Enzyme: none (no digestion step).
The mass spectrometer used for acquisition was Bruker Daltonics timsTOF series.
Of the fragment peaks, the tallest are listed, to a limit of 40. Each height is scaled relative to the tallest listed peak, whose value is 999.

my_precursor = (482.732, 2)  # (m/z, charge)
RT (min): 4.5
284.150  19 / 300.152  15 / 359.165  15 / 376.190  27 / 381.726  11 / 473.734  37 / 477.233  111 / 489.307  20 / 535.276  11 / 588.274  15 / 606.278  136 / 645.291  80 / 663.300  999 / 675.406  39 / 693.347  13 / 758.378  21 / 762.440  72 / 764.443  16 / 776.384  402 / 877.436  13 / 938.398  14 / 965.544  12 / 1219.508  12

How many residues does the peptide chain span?
It has 10 residues.

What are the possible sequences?
STIDATGNSV
Match confidence: very likely
Alternatives: none found

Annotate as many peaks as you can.
359.165 -> y4-NH3, 376.190 -> y4, 473.734 -> parent-H2O²⁺, 477.233 -> y5, 645.291 -> y7-H2O, 663.300 -> y7, 758.378 -> y8-H2O, 776.384 -> y8, 877.436 -> y9

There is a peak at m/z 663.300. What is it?
m/z 663.300 is due to y7, that is, the last 7 residues (DATGNSV), charge 1+.